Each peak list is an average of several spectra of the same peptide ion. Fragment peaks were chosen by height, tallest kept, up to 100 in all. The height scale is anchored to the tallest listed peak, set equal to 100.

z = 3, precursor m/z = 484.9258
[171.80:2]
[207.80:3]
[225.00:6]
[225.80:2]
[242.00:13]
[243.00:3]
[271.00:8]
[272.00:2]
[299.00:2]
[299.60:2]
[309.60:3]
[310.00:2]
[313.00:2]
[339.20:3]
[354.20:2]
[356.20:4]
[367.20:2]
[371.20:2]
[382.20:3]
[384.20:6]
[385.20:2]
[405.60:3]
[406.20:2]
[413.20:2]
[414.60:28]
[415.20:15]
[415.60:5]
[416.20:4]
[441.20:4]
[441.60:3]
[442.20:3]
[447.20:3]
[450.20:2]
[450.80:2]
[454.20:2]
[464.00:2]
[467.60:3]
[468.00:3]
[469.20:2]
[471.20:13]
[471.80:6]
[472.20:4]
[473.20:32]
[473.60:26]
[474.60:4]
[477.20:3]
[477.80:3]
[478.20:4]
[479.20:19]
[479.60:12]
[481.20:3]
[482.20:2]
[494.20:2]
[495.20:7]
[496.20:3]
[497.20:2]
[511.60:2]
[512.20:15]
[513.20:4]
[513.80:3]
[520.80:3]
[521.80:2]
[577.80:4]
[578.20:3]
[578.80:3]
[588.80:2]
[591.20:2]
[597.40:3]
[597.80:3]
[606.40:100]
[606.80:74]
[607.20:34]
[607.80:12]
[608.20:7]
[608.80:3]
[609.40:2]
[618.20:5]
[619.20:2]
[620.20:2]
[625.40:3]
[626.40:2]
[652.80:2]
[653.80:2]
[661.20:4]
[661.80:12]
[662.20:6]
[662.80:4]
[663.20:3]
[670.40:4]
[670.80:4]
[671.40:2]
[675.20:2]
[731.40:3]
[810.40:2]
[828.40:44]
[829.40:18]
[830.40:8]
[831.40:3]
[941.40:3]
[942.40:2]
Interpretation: LQGNVIPIHC(+57.02)SSK
Certainty: firm, 99%
Modifications: carbamidomethylation on C10; Formula: C62H105N19O19S; Calculated monoisotopic mass: 1451.7555 Da; Intensity explained: 39%; Order taken from the database: L1-Q2, G3-N4, C10-K13
Interpreted peaks: 481.20 [y4] | 618.20 [y5] | 731.40 [y6] | 828.40 [y7] | 414.60 [y7++] | 941.40 [y8] | 471.20 [y8++] | 606.40 [y11++] | 242.00 [b2] | 413.20 [b4] | 512.20 [b5] | 625.40 [b6] | 661.80 [y12-NH3++ or y12-H2O++] | 479.20 [precursor-H2O+++] | 513.20 [b5 isotope] | 619.20 [y5 isotope] | 829.40 [y7 isotope] | 942.40 [y8 isotope]

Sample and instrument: Sampled organism(s): Danio rerio. Method used for fragmentation: CID. Expect fragment mass errors of up to 0.5 m/z.